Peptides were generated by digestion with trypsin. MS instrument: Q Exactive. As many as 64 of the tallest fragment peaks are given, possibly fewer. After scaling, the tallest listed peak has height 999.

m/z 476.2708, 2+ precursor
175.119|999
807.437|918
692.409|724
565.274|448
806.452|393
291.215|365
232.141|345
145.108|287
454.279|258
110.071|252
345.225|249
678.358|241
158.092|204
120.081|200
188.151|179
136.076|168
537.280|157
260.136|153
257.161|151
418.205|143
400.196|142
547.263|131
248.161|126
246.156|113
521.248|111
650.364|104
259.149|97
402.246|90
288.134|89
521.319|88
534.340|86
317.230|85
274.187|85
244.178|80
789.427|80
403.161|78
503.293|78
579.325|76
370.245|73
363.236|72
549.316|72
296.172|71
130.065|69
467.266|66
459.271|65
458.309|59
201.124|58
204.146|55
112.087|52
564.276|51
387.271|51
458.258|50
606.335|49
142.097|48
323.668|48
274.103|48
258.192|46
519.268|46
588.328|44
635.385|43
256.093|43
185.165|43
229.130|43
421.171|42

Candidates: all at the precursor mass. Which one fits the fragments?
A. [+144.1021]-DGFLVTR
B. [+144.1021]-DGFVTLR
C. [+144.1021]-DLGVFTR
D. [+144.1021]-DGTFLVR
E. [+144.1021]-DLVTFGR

The answer is [+144.1021]-DGTFLVR, option D. Tally of matched b and y ions: 4 for A, 4 for B, 4 for C, 10 for D and 5 for E.

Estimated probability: 0.99
Explained peaks: 175.119 (y_1+), 274.187 (y_2+), 387.271 (y_3+), 534.340 (y_4+), 635.385 (y_5+), 692.409 (y_6+), 260.136 (b_1+), 418.205 (b_3+), 565.274 (b_4+), 678.358 (b_5+), 158.092 (y_1-NH3+), 257.161 (y_2-NH3+), 370.245 (y_3-NH3+), 400.196 (b_3-H2O+), 547.263 (b_4-H2O+), 232.141 (a_1+), 537.280 (a_4+), 650.364 (a_5+), 467.266 (precursor-H2O++), 112.087 (Imm-R-NH3), 120.081 (Imm-F), 145.108 (tag ion)